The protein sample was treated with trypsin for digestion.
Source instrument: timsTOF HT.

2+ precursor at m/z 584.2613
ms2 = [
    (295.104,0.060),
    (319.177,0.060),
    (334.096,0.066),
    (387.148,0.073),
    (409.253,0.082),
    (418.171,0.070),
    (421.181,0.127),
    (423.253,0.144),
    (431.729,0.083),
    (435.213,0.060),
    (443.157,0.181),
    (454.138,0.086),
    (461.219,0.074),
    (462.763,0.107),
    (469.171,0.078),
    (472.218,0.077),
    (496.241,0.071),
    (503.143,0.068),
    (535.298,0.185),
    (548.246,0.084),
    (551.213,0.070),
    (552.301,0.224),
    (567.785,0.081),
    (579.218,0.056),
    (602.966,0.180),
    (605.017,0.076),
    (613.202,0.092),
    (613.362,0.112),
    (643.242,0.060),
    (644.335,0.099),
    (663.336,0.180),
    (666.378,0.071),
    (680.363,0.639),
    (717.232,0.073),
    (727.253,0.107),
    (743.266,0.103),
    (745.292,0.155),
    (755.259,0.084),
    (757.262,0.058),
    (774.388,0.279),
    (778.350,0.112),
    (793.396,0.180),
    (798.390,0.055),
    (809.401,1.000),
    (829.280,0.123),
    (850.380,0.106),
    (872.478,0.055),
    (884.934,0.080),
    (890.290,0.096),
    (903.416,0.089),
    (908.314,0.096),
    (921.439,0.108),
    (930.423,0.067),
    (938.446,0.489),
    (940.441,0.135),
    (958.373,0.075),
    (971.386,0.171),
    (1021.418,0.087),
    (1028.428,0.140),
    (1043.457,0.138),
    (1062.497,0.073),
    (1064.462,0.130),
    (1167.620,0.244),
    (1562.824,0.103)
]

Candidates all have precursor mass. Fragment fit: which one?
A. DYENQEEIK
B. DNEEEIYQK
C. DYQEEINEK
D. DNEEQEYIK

It is D, DNEEQEYIK. Totals of matched b and y ions: 2 for A, 4 for B, 1 for C and 7 for D.

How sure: confident
Fragment assignments: 387.148 [int EEQ], 423.253 [y3], 461.219 [y7-NH3(2+)], 552.301 [y4], 663.336 [y5-NH3], 680.363 [y5], 727.253 [b6-H2O], 809.401 [y6], 908.314 [b7], 938.446 [y7], 1021.418 [b8]